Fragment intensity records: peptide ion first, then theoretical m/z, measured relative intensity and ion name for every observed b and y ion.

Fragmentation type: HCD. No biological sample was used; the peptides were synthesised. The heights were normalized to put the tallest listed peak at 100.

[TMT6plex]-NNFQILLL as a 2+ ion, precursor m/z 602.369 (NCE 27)
-----
{132.1019, 4} y1
{245.1860, 34} y2
{358.2700, 4} y3
{458.2561, 6} b2
{605.3245, 7} b3
{733.3831, 71} b4
{846.4671, 100} b5
{959.5512, 65} b6
{1072.6353, 4} b7
-----

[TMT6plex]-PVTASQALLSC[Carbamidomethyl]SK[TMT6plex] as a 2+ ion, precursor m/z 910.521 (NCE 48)
-----
{327.2230, 15} b1
{376.2757, 48} y1
{426.2914, 100} b2
{463.3078, 25} y2
{527.3391, 68} b3
{598.3762, 50} b4
{623.3384, 16} y3
{685.4082, 35} b5
{710.3704, 24} y4
{813.4668, 38} b6
{823.4545, 11} y5
{884.5039, 24} b7
{936.5386, 7} y6
{997.5880, 10} b8
-----

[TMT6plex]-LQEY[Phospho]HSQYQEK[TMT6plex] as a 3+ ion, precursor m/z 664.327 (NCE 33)
-----
{343.2543, 12} b1
{376.2757, 51} y1
{398.7238, 4} y4(2+)
{462.7531, 3} y5(2+)
{471.3128, 8} b2
{490.7256, 78} b5(2+)
{505.3183, 73} y2
{534.2416, 82} b6(2+)
{574.7985, 17} y7(2+)
{598.2709, 93} b7(2+)
{600.3555, 42} b3
{633.3769, 90} y3
{679.8026, 52} b8(2+)
{696.3134, 22} y8(2+)
{743.8319, 29} b9(2+)
{760.8347, 3} y9(2+)
{796.4402, 100} y4
{808.3532, 15} b10(2+)
{843.3851, 31} b4
{924.4988, 27} y5
{980.4440, 22} b5
{1011.5308, 33} y6
{1067.4761, 4} b6
-----

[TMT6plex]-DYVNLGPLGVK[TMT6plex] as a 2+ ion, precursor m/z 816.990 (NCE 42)
-----
{345.1971, 100} b1
{376.2757, 60} y1
{475.3441, 15} y2
{508.2605, 71} b2
{532.3656, 41} y3
{607.3289, 39} b3
{645.4497, 6} y4
{721.3718, 63} b4
{742.5024, 22} y5
{799.5239, 28} y6
{834.4559, 15} b5
{891.4774, 19} b6
{912.6080, 7} y7
{988.5301, 2} b7
{1026.6509, 5} y8
{1101.6141, 2} b8
{1125.7194, 2} y9
{1158.6356, 2} b9
-----

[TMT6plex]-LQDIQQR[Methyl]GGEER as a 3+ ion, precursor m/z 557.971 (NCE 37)
-----
{175.1190, 52} y1
{304.1616, 79} y2
{343.2543, 18} b1
{471.3128, 17} b2
{487.2441, 2} y8(2+)
{490.2256, 5} y4
{543.7861, 67} y9(2+)
{547.2471, 40} y5
{563.3325, 3} b7(2+)
{586.3398, 100} b3
{601.2996, 3} y10(2+)
{620.3540, 3} b9(2+)
{665.3289, 10} y11(2+)
{684.8753, 43} b10(2+)
{699.4238, 19} b4
{749.3966, 20} b11(2+)
{827.4824, 10} b5
{955.5410, 5} b6
-----

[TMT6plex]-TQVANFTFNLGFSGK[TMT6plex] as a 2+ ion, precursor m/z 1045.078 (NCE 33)
-----
{331.2179, 46} b1
{376.2757, 28} y1
{433.2972, 55} y2
{459.2765, 100} b2
{520.3292, 63} y3
{558.3448, 80} b3
{629.3820, 53} b4
{667.3976, 22} y4
{724.4191, 81} y5
{743.4249, 61} b5
{837.5032, 36} y6
{890.4933, 43} b6
{951.5461, 54} y7
{991.5410, 28} b7
{1098.6145, 38} y8
{1138.6094, 19} b8
{1199.6622, 49} y9
{1252.6523, 35} b9
{1346.7306, 32} y10
{1365.7365, 27} b10
{1460.7736, 31} y11
{1531.8107, 28} y12
{1569.8263, 8} b12
{1630.8790, 12} y13
-----

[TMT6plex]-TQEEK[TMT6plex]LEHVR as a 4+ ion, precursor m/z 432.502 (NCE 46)
-----
{175.1190, 100} y1
{206.1268, 15} y3(2+)
{274.1874, 41} y2
{331.2179, 68} b1
{411.2463, 53} y3
{459.2765, 57} b2
{505.8191, 5} y6(2+)
{537.8134, 10} b5(2+)
{540.2889, 27} y4
{588.3190, 35} b3
{653.3729, 13} y5
{717.3616, 18} b4
-----

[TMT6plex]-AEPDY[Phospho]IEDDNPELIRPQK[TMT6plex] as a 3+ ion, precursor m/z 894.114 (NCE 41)
-----
{301.2073, 69} b1
{376.2757, 39} y1
{379.2477, 3} y4(2+)
{430.2499, 100} b2
{435.7898, 5} y5(2+)
{492.3318, 13} y6(2+)
{504.3343, 7} y2
{527.3027, 3} b3
{556.8531, 2} y7(2+)
{601.3871, 73} y3
{605.3795, 28} y8(2+)
{642.3297, 56} b4
{662.4009, 42} y9(2+)
{719.9144, 15} y10(2+)
{757.4882, 7} y4
{777.4279, 4} y11(2+)
{841.9492, 5} y12(2+)
{870.5723, 7} y5
{885.3593, 20} b5
{898.4912, 3} y13(2+)
{983.6563, 7} y6
{998.4434, 5} b6
{1112.6989, 3} y7
{1127.4860, 4} b7
{1209.7517, 16} y8
{1242.5129, 3} b8
{1323.7946, 10} y9
{1357.5398, 4} b9
{1438.8215, 4} y10
{1471.5828, 4} b10
{1553.8485, 4} y11
{1682.8911, 5} y12
-----